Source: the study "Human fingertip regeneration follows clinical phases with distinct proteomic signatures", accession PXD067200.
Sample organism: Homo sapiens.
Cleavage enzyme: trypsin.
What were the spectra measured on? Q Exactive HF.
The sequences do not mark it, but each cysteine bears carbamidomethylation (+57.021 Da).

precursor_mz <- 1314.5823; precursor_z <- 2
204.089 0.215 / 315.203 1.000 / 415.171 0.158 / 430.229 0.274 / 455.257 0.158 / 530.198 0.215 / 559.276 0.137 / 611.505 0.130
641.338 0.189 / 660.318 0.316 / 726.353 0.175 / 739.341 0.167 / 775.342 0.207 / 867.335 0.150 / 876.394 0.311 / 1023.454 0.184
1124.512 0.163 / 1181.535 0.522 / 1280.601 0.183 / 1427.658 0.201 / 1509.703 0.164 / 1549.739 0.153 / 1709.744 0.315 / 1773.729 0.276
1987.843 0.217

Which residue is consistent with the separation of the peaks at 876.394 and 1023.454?
The peaks are 147.060 apart, matching phenylalanine (F) with residue mass 147.068.

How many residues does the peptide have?
Length: 23 residues.

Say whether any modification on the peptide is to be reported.
Modified: yes (oxidation on M11).

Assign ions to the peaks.
315.203  y3
415.171  internal NNW
430.229  y4
455.257  b4
530.198  internal NNWD
559.276  y5
641.338  b5
660.318  y6
739.341  b6-NH3
775.342  y7
876.394  y8
1023.454  y9
1124.512  y10
1181.535  y11
1280.601  y12
1427.658  y13
1773.729  y16
1987.843  y18

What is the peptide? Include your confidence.
LLNNWDVCADM[Oxidation]VGTFTDTEDPAK
Confidence in the match: confident, 99%

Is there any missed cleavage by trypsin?
Zero missed sites.